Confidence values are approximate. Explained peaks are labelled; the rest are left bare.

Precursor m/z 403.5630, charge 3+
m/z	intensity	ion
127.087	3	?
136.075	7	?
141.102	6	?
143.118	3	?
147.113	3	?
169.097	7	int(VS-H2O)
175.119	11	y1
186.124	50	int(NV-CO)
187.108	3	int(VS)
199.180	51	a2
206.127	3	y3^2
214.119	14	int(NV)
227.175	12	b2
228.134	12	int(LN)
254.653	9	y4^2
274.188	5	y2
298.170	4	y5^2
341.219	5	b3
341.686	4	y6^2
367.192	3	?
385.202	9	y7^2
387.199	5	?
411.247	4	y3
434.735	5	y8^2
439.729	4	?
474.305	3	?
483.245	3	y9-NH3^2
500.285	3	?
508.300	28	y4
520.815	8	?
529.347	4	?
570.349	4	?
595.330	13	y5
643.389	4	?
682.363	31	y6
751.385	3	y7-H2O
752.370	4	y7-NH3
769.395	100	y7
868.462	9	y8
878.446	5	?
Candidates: {"LLNVSSSPHVR": 0.99}
Monoisotopic mass: 1207.6673 Da
Mass error: -0.1 ppm
Intensity explained: 86%
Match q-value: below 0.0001
Observed mass: 1207.667 Da

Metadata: Sample conditions: material: cell lysate; treatment: vehicle (DMSO); time: 4 h. Digestion was done with trypsin. Instrument = Orbitrap Fusion.